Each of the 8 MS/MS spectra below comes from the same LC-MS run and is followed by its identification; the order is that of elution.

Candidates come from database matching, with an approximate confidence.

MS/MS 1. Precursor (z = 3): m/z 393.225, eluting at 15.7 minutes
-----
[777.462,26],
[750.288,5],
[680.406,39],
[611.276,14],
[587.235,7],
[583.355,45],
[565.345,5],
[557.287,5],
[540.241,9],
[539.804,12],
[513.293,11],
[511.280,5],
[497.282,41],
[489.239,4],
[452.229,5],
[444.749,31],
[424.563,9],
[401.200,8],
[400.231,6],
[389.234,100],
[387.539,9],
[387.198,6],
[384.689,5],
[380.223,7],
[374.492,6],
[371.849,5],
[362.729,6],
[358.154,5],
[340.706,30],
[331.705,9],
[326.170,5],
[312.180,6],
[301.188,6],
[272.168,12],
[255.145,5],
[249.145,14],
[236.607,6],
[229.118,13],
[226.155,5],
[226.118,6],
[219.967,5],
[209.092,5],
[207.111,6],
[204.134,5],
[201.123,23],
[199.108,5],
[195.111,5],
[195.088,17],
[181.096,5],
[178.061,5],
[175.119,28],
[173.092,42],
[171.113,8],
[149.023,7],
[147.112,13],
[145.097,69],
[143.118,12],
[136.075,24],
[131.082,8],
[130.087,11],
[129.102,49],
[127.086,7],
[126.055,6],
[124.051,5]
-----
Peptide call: TAVEPPPGKGPK 90%
Monoisotopic mass: 1176.6503 Da
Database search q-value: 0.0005
Explained peaks:
147.112: y1
301.188: y3
583.355: y6
680.406: y7
340.706: y7²⁺
777.462: y8
389.234: y8²⁺
173.092: b2
401.200: b4
129.102: y1-H2O
130.087: y1-NH3
226.155: y2-H2O
444.749: y9-H2O²⁺
145.097: a2
143.118: internal AV-CO
171.113: internal AV
195.111: internal PP
201.123: internal VE-CO
229.118: internal VE
326.170: internal VEP

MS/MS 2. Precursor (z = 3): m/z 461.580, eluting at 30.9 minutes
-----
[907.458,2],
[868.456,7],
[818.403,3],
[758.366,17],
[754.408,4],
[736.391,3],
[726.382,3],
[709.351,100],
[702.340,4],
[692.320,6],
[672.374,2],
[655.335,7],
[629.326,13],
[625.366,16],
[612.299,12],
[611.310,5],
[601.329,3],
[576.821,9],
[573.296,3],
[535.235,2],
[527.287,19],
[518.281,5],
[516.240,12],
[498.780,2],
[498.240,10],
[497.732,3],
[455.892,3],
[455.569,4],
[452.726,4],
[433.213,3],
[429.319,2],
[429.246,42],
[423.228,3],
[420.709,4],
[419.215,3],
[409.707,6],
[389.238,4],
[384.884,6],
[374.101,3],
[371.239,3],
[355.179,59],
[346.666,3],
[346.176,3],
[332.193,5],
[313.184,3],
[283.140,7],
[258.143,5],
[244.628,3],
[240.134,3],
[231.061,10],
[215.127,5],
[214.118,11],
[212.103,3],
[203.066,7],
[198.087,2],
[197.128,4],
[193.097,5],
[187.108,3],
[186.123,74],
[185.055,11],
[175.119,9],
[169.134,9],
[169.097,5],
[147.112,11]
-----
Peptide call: KGQDSIEPVPGQK 99%
Monoisotopic mass: 1381.7201 Da
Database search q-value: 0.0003
Explained peaks:
147.112: y1
332.193: y3
429.246: y4
215.127: y4²⁺
625.366: y6
313.184: y6²⁺
754.408: y7
186.123: b2
516.240: b5
629.326: b6
758.366: b7
258.143: y2-NH3
736.391: y7-H2O
169.097: b2-NH3
611.310: b6-H2O
612.299: b6-NH3
419.215: b8-H2O²⁺
601.329: a6
169.134: internal PV-CO
185.055: internal DS-H2O
197.128: internal PV
203.066: internal DS
283.140: internal PGQ
Likely co-fragmented peptide: DDVGKNVHELEK, 3+, precursor 461.57. Ions: b2 231.061, y3 389.238, y4 518.281, y5 655.335, y7 868.456

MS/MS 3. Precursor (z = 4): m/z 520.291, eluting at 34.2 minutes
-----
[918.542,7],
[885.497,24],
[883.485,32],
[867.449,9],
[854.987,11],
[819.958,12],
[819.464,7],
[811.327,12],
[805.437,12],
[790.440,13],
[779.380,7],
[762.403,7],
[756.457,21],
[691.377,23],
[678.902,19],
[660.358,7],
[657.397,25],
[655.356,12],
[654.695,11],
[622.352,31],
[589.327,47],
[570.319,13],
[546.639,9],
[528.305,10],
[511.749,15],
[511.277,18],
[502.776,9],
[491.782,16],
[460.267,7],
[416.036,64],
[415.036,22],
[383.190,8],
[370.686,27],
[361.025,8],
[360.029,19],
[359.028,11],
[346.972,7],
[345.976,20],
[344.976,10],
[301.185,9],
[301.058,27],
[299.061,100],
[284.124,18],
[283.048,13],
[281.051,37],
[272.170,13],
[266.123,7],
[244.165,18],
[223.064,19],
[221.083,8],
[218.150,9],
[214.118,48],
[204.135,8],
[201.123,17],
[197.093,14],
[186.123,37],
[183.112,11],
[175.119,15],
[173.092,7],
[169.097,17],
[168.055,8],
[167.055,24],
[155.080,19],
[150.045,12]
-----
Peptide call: VNVGAGSHPNKVKVYGPGVAK 99%
Monoisotopic mass: 2077.1433 Da
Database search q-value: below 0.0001
Explained peaks:
218.150: y2
528.305: y6
691.377: y7
790.440: y8
918.542: y9
678.902: y13²⁺
819.464: y16²⁺
546.639: y16³⁺
854.987: y17²⁺
570.319: y17³⁺
883.485: y18²⁺
589.327: y18³⁺
622.352: y19³⁺
660.358: y20³⁺
214.118: b2
201.123: y2-NH3
511.277: y6-NH3
197.093: b2-NH3
186.123: a2
819.958: y16²⁺ iso1

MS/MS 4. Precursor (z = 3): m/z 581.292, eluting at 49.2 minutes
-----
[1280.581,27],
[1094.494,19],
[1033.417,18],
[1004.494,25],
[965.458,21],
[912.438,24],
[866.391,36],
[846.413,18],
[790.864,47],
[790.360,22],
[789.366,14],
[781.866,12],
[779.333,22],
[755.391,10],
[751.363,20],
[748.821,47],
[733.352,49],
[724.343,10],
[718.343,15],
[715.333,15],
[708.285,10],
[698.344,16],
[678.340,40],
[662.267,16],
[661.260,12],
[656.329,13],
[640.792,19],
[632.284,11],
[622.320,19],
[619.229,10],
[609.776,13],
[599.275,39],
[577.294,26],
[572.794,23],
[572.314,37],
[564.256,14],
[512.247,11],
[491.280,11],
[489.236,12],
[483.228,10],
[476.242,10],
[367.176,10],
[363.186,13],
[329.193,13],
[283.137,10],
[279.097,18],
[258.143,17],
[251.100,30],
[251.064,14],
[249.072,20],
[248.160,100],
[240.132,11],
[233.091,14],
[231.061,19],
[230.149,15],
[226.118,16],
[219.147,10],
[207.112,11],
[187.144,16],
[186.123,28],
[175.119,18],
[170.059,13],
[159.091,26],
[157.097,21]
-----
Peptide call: QIREEVTSTVSSSYR 90%
Monoisotopic mass: 1740.8642 Da
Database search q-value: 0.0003
Explained peaks:
175.119: y1
512.247: y4
599.275: y5
698.344: y6
656.329: b5
755.391: b6
572.314: b10²⁺
Likely co-fragmented peptide: YDGKWEVDEMKDTK, 3+, precursor 581.93. Ions: y2 248.160, b2 279.097, y3 363.186, y4 491.280, y5 622.320, y6 751.363, b6 779.333, y7 866.391, y8 965.458, y9 1094.494, y10 1280.581

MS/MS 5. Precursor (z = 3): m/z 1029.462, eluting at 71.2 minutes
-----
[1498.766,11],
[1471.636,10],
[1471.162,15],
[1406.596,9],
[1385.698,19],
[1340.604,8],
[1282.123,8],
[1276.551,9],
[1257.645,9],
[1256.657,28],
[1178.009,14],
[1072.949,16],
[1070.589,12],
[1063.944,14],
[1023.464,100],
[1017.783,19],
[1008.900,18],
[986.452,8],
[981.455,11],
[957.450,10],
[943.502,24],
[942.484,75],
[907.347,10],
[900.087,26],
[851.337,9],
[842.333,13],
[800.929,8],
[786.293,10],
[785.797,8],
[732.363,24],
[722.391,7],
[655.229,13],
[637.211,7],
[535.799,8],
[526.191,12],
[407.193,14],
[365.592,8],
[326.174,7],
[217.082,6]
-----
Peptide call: ESGDHEEEDKEMATLEGEKPLPVEMEK 90%
Monoisotopic mass: 3085.3744 Da
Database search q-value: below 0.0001
Explained peaks:
407.193: y3
732.363: y6
942.484: y8
1070.589: y9
535.799: y9²⁺
1256.657: y11
1385.698: y12
1498.766: y13
986.452: y26³⁺
217.082: b2
526.191: b5
655.229: b6
851.337: b15²⁺
1008.900: b18²⁺
1072.949: b19²⁺
1178.009: b21²⁺
1340.604: b24²⁺
957.450: y17-NH3²⁺
637.211: b6-H2O
785.797: b14-H2O²⁺
786.293: b14-NH3²⁺
842.333: b15-H2O²⁺
907.347: b16-NH3²⁺
1063.944: b19-H2O²⁺
1023.464: precursor-H2O³⁺

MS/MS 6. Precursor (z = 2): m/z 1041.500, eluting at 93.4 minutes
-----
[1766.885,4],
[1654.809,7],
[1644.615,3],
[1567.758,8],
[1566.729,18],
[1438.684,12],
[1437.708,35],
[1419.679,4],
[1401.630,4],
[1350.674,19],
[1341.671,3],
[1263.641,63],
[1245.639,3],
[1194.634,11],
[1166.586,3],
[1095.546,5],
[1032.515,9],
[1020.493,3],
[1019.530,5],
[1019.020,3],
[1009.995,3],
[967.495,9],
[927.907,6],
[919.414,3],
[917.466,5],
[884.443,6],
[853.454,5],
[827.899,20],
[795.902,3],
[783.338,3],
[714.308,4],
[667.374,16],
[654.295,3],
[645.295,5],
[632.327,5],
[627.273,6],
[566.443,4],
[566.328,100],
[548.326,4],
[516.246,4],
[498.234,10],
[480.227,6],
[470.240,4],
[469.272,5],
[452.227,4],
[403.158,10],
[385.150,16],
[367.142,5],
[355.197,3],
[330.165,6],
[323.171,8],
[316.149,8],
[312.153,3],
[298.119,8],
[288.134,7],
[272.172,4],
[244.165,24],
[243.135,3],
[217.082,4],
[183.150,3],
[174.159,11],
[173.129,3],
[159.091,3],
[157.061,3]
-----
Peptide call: EWSLESSPAQNWTPPQPK 99%
Monoisotopic mass: 2080.9854 Da
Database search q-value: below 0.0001
Explained peaks:
244.165: y2
469.272: y4
566.328: y5
667.374: y6
853.454: y7
967.495: y8
1095.546: y9
1166.586: y10
1263.641: y11
632.327: y11²⁺
1350.674: y12
1437.708: y13
1566.729: y14
1766.885: y16
403.158: b3
516.246: b4
645.295: b5
355.197: y3-NH3
1245.639: y11-H2O
1419.679: y13-H2O
298.119: b2-H2O
385.150: b3-H2O
498.234: b4-H2O
627.273: b5-H2O
714.308: b6-H2O
288.134: a2
217.082: internal ES
243.135: internal LE
312.153: internal SLE-H2O
323.171: internal PPQ
330.165: internal SLE
159.091: W immonium

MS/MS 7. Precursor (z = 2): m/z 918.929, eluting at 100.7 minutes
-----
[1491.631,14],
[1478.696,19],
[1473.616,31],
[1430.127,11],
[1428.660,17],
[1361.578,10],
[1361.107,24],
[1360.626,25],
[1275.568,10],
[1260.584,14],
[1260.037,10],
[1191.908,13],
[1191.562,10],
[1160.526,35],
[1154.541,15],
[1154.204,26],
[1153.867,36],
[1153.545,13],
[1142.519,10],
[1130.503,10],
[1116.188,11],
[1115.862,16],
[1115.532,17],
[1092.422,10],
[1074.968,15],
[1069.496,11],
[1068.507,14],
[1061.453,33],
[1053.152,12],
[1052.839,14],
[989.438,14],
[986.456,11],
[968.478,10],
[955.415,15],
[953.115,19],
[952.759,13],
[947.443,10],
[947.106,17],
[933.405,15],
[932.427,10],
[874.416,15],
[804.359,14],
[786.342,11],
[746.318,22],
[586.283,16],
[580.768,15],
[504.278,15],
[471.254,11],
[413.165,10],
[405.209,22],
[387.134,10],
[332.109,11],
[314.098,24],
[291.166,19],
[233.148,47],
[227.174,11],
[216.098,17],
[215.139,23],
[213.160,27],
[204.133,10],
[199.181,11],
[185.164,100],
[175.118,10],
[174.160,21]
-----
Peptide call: LASQADSMEQVDDTILT 99%
Monoisotopic mass: 1835.8459 Da
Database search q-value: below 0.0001
Explained peaks:
233.148: y2
471.254: b5
586.283: b6
804.359: b8
933.405: b9
1061.453: b10
1160.526: b11
1275.568: b12
1491.631: b14
215.139: y2-H2O
786.342: b8-H2O
1142.519: b11-H2O
1473.616: b14-H2O
314.098: internal DDT-H2O
332.109: internal DDT

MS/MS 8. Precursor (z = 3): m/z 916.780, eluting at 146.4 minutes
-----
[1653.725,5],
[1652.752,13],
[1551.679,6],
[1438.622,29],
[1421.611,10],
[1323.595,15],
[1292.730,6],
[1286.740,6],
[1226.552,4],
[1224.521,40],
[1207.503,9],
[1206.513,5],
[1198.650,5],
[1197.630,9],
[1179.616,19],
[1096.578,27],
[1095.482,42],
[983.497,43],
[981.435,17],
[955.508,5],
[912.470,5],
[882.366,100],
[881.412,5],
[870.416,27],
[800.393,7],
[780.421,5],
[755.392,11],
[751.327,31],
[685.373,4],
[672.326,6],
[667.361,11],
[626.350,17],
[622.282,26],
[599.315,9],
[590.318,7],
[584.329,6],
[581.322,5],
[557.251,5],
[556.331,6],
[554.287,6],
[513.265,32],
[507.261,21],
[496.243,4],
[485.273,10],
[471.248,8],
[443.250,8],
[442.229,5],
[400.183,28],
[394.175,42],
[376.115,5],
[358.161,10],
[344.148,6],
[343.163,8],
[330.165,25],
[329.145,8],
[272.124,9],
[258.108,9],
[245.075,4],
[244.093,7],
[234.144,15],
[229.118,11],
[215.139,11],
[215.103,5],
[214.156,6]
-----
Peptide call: AAEQILEDLITIDVENVMEDIC[+57.0215]SK 99%
Monoisotopic mass: 2747.3245 Da
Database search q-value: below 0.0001
Explained peaks:
234.144: y2
394.175: y3
507.261: y4
622.282: y5
751.327: y6
882.366: y7
981.435: y8
1095.482: y9
1224.521: y10
1323.595: y11
1438.622: y12
1551.679: y13
1652.752: y14
272.124: b3
400.183: b4
513.265: b5
626.350: b6
755.392: b7
870.416: b8
983.497: b9
1096.578: b10
1197.630: b11
1206.513: y10-H2O
1207.503: y10-NH3
1421.611: y12-NH3
496.243: b5-NH3
1179.616: b11-H2O
485.273: a5
955.508: a9
215.103: internal DV
215.139: internal IT
229.118: internal DL
244.093: internal EN
245.075: internal ED
258.108: internal EQ
329.145: internal AEQ
330.165: internal TID
343.163: internal VEN
358.161: internal LED
376.115: internal MED
442.229: internal AEQI
443.250: internal DLIT

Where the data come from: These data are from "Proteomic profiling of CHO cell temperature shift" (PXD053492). The sample comes from Cricetulus griseus. Conditions of this sample: strain: CHO-K1 (monoclonal antibody producing); material: cells; medium: SFM-II; treatment: temperature shift to 31 °C. The protease used was trypsin. MS/MS on Orbitrap Eclipse, fragmentation by HCD.